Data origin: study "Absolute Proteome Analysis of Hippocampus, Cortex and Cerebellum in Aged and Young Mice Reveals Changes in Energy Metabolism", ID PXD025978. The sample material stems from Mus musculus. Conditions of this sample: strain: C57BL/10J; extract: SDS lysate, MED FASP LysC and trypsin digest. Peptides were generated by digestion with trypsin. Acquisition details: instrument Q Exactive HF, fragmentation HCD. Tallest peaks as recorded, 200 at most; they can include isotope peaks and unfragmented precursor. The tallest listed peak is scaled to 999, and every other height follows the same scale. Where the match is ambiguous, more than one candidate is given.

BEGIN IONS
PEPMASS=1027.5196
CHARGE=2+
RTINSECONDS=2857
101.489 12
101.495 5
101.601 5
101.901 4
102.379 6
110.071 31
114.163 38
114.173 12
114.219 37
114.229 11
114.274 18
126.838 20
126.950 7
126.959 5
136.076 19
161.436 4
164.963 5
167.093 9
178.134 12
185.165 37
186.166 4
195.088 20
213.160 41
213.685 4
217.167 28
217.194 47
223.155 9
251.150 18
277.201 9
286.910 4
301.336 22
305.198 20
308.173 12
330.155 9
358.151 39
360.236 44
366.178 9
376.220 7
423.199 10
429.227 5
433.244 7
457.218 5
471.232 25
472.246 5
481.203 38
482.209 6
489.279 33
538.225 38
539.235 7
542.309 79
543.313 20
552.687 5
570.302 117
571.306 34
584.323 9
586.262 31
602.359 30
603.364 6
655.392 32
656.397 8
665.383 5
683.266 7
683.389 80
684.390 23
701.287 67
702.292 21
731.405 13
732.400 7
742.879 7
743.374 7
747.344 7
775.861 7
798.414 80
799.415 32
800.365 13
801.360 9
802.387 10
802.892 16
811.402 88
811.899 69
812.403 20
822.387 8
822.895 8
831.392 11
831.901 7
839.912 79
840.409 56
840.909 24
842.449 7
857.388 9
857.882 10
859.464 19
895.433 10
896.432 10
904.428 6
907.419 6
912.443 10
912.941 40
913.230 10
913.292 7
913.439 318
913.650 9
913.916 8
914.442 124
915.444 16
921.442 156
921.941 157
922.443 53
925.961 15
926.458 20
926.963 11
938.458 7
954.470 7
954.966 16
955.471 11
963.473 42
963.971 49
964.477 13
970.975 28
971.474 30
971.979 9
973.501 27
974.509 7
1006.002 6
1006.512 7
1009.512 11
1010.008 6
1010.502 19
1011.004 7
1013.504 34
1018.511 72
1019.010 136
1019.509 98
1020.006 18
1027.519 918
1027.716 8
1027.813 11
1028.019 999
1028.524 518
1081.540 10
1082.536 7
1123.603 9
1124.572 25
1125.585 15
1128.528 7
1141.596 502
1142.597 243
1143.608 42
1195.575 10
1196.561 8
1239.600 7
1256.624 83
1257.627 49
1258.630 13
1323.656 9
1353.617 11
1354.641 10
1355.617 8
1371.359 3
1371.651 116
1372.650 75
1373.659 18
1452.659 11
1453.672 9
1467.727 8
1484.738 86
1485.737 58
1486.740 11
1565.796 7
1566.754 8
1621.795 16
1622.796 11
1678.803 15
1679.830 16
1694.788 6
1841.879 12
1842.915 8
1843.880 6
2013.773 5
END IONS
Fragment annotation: immonium H = 110.071, immonium Y = 136.076, GH-CO internal = 167.093, a2+ = 185.165, a2+ isotope = 186.166, GH internal = 195.088, b2+ = 213.160, HL-CO internal = 223.155, HL internal = 251.150, GHL internal = 308.173, YGH internal = 358.151, y3+ = 360.236, HLD internal = 366.178, b3+ = 376.220, GHLD internal = 423.199, b4+ = 433.244, VYGH internal = 457.218, YGHL internal = 471.232, y4-NH3+ = 472.246, HLDD internal = 481.203, HLDD internal isotope = 482.209, y4+ = 489.279, a5+ = 542.309, a5+ isotope = 543.313, b5+ = 570.302, b5+ isotope = 571.306, y5+ = 602.359, y5+ isotope = 603.364, a6+ = 655.392, a6+ isotope = 656.397, b6-H2O+ = 665.383, b6+ = 683.389, b6+ isotope = 684.390, y6+ = 731.405, y13++ = 742.879, y13++ isotope = 743.374, b7+ = 798.414, b7+ isotope = 799.415, y14-H2O++ = 802.387, y14-NH3++ = 802.892, y14++ = 811.402, y14++ isotope = 811.899, y14++ 2nd isotope = 812.403, y15-NH3++ = 831.392, y15-NH3++ isotope = 831.901, y15++ = 839.912, y15++ isotope = 840.409, y15++ 2nd isotope = 840.909, y7+ = 859.464, b8-H2O+ = 895.433, b8-H2O+ isotope = 896.432, y16-H2O++ = 912.443, b8+ = 913.439, b8+ isotope = 914.442, b8+ 2nd isotope = 915.444, y16++ = 921.442, y16++ isotope = 921.941, y16++ 2nd isotope = 922.443, b16++ = 925.961, b16++ isotope = 926.458, b16++ 2nd isotope = 926.963, b17++ = 954.470, b17++ isotope = 954.966, b17++ 2nd isotope = 955.471, y17++ = 970.975, y17++ isotope = 971.474, y17++ 2nd isotope = 971.979, y8+ = 973.501, y8+ isotope = 974.509, b9+ = 1010.502, p-H2O++ = 1018.511, p-NH3++ = 1019.010, p-NH3++ isotope = 1019.509, p-NH3++ 2nd isotope = 1020.006, p++ = 1027.519, p++ isotope = 1028.019, p++ 2nd isotope = 1028.524, b10+ = 1081.540, b10+ isotope = 1082.536, y10-NH3+ = 1124.572, y10-NH3+ isotope = 1125.585, y10+ = 1141.596, y10+ isotope = 1142.597, y10+ 2nd isotope = 1143.608, b11+ = 1195.575, y11-NH3+ = 1239.600, y11+ = 1256.624, y11+ isotope = 1257.627, y11+ 2nd isotope = 1258.630, y12+ = 1371.651, y12+ isotope = 1372.650, y12+ 2nd isotope = 1373.659, y13+ = 1484.738, y13+ isotope = 1485.737, y13+ 2nd isotope = 1486.740, y14+ = 1621.795, y14+ isotope = 1622.796, y15+ = 1678.803, b15+ = 1694.788, y16+ = 1841.879
Ranking:
- IVYGHLDDPANQEIERGK - 99%
Modified residues: none | Calculated monoisotopic mass: 2053.0229 Da | Precursor mass error: +0.9 ppm | Intensity explained: 86% | From protein: Aconitate hydratase, mitochondrial (Aco2, Q99KI0) | Location: 69-86 | Precursor neutral mass: 2053.025 Da